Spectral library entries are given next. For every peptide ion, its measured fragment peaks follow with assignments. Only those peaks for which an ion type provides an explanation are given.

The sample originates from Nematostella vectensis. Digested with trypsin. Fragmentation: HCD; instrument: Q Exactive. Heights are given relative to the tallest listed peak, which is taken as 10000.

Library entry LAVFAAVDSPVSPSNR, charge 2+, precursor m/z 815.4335
120.081 (1924) Imm-F; 157.134 (825) a2; 175.119 (1492) y1; 185.128 (4888) b2; 219.112 (1194) internal-FA;
219.149 (849) internal-VF-CO; 242.149 (710) internal-AAV; 247.143 (870) internal-VF; 284.197 (3738) b3; 290.149 (1923) internal-FAA;
299.134 (813) internal-PSN; 318.180 (2190) internal-AVF; 389.218 (2947) internal-AVFA; 403.273 (627) a4; 431.264 (858) b4;
473.247 (3818) y4; 502.303 (1715) b5; 545.342 (964) a6; 560.277 (2443) y5; 573.340 (2815) b6;
665.324 (2157) y13-NH3^2+; 672.403 (750) b7; 756.399 (5996) y7; 843.430 (8066) y8; 940.448 (564) y9-H2O;
941.435 (618) y9-NH3; 958.457 (10000) y9; 1057.526 (5894) y10; 1128.563 (6621) y11; 1199.598 (3530) y12;
1346.671 (2410) y13
Assignment confidence: 99%

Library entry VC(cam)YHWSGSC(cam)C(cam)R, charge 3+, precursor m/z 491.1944
110.072 (7480) Imm-H; 133.043 (1168) Imm-C(cam); 136.076 (603) Imm-Y; 158.092 (233) y1-NH3; 159.092 (3840) Imm-W;
175.119 (855) y1; 232.111 (652) a2; 260.106 (1532) b2; 273.135 (1676) internal-YH-CO; 296.150 (1235) internal-HW-CO;
301.129 (5830) internal-YH; 318.123 (621) y2-NH3; 324.145 (1718) internal-HW; 335.149 (1023) y2; 448.161 (264) y7-NH3^2+;
461.160 (5000) internal-C(cam)YH; 487.208 (1029) internal-YHW; 495.178 (1257) y3; 516.197 (797) y8-H2O^2+; 525.206 (6099) y8^2+;
532.233 (709) a4; 560.227 (698) b4; 582.212 (1070) y4; 606.739 (1510) y9^2+; 622.205 (200) y5-NH3;
639.234 (4512) y5; 647.237 (896) internal-C(cam)YHW; 677.747 (1350) y10-H2O^2+; 686.751 (5005) y10^2+; 708.253 (620) y6-H2O;
709.240 (500) y6-NH3; 726.265 (9800) y6; 894.328 (773) y7-H2O; 912.344 (10000) y7; 1049.404 (1421) y8
Assignment confidence: 99%

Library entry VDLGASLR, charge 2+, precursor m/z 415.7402
72.081 (4360) Imm-V; 86.097 (10000) Imm-L/I; 88.040 (120) Imm-D; 143.118 (549) internal-LG-CO; 171.113 (208) internal-LG;
175.119 (751) y1; 187.108 (1278) a2; 201.122 (114) internal-SL; 215.103 (1237) b2; 242.150 (615) internal-LGA;
375.236 (158) y3; 446.269 (196) y4; 503.295 (1545) y5; 616.375 (797) y6; 731.404 (179) y7
Assignment confidence: 99%

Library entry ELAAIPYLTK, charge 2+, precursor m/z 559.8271
84.045 (981) Imm-E-H2O; 84.081 (1255) Imm-K-NH3; 86.097 (10000) Imm-L/I; 102.055 (741) a1; 129.102 (2375) y1-H2O;
130.086 (482) y1-NH3; 136.076 (1165) Imm-Y; 147.113 (934) y1; 157.134 (816) internal-LA-CO; 185.129 (503) internal-LA;
215.139 (3591) a2; 225.123 (550) b2-H2O; 233.129 (353) internal-PY-CO; 243.134 (1033) b2; 248.160 (642) y2;
261.123 (903) internal-PY; 296.160 (2228) b3-H2O; 314.171 (395) b3; 361.244 (500) y3; 367.197 (1505) b4-H2O;
374.207 (684) internal-IPY; 385.208 (367) b4; 475.255 (411) internal-PYLT; 621.360 (4119) y5; 734.443 (743) y6;
805.480 (581) y7; 876.519 (989) y8
Assignment confidence: 99%

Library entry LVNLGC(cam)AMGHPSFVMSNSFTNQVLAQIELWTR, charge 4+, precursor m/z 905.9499
276.167 (2749) y2; 313.187 (320) internal-LAQ; 327.203 (3967) b3; 342.176 (381) internal-NQV; 344.156 (1051) internal-TNQ;
412.292 (945) a4; 440.286 (1126) b4; 462.247 (2698) y3; 575.329 (3542) y4; 704.375 (4470) y5;
728.365 (407) b7; 742.370 (426) b14^2+; 817.459 (3818) y6; 842.378 (388) b8-NH3; 928.494 (1169) y7-NH3;
943.441 (383) b18-NH3^2+; 945.518 (3381) y7; 951.928 (346) b18^2+; 999.535 (325) y8-NH3; 1016.553 (7612) y8;
1053.494 (1065) b10; 1129.638 (10000) y9; 1133.508 (358) b11-NH3; 1188.542 (645) b22-NH3^2+; 1228.713 (3245) y10;
1356.747 (813) y11; 1384.647 (334) b13; 1470.792 (351) y12; 1483.726 (395) b14
Assignment confidence: 99%

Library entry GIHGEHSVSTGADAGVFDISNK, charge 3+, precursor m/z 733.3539
171.113 (1739) b2; 244.093 (2389) internal-GAD; 261.155 (2000) y2; 290.160 (2201) b3-H2O; 308.171 (2391) b3;
316.150 (1811) b6^2+; 345.139 (1010) internal-TGAD; 348.187 (7034) y3; 350.661 (3692) b7-H2O^2+; 359.668 (4851) b7^2+;
400.195 (2362) b8-H2O^2+; 409.201 (3511) b8^2+; 452.715 (2600) b9^2+; 461.273 (3902) y4; 494.236 (2144) b5;
522.746 (4441) b11-H2O^2+; 531.751 (2579) b11^2+; 567.273 (1435) b12^2+; 576.300 (3270) y5; 624.784 (9111) b13^2+;
631.293 (2816) b6; 660.300 (2594) b14^2+; 688.812 (3159) b15^2+; 700.319 (1943) b7-H2O; 718.328 (2280) b7;
723.367 (10000) y6; 799.381 (2333) b8-H2O; 817.390 (2944) b8; 822.440 (1458) y7; 879.455 (7770) y8;
886.409 (1947) b9-H2O; 904.422 (2410) b9; 950.492 (4579) y9; 1065.527 (3973) y10; 1193.583 (2123) y12
Assignment confidence: 99%